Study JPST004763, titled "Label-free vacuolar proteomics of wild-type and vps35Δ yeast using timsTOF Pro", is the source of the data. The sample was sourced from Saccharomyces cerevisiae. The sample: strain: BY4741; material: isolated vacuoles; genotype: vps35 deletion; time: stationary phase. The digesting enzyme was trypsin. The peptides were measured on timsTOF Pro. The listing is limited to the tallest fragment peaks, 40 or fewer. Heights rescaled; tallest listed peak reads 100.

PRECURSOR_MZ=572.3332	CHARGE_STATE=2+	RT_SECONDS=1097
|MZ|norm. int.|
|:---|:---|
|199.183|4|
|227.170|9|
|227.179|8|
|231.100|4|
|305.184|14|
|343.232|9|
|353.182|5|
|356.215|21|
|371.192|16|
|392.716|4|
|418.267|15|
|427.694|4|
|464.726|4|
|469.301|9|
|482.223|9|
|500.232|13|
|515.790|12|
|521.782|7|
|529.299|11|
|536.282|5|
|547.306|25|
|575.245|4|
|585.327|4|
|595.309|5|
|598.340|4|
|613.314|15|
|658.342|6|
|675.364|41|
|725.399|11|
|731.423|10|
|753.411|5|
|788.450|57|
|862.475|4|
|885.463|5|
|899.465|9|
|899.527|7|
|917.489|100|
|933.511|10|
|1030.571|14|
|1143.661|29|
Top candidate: LLELQEITGK
Match probability: 99%
Modifications: none
Elemental formula: C51H90N12O17
Calculated monoisotopic mass: 1142.6547 Da
Error: -2.5 ppm
Explained intensity: 71%
Cleavages seen: 7 of 9
Protein: Chromatin structure-remodeling complex protein RSC3 (RSC3, Q06639)
Location: 189-198
Precursor neutral mass: 1142.652 Da
Residues the ladder does not order: T8-K10
Assigned peaks: 917.489 -> y8, 788.450 -> y7, 675.364 -> y6, 1143.661 -> precursor, 547.306 -> y5, 356.215 -> b3, 371.192 -> internal-ELQ, 418.267 -> y4, 1030.571 -> y9, 305.184 -> y3, 500.232 -> internal-ELQE, 515.790 -> y9++, 529.299 -> y5-H2O, 469.301 -> b4, 658.342 -> y6-NH3, 353.182 -> internal-ELQ-H2O, 199.183 -> a2